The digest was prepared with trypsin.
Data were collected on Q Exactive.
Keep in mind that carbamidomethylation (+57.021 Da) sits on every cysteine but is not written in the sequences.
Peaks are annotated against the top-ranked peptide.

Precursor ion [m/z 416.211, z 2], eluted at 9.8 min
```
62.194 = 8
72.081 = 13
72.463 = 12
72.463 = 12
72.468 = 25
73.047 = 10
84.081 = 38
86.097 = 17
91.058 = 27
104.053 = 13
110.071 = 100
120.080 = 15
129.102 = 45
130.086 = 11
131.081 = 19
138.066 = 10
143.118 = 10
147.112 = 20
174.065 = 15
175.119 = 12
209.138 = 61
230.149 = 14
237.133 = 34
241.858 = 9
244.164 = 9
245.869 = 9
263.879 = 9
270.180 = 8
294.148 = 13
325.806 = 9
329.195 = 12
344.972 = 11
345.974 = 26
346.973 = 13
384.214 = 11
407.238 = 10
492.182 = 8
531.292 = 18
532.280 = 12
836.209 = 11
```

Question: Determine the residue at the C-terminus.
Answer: It is lysine (K).

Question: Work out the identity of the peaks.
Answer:
imm(H) 110.071
a2 209.138
y1-H2O 129.102
imm(K-NH3) 84.081
b2 237.133
y1 147.112
y5-CH4SO 531.292
imm(L/I) 86.097
y2-CH4SO 230.149
imm(V) 72.081
y2 294.148
imm(M) 104.053
p-CH4SO²⁺ 384.214
y1-NH3 130.086
b4 407.238
internal VGL 270.180

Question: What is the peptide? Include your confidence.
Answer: HVGLMM(ox)K (highly likely)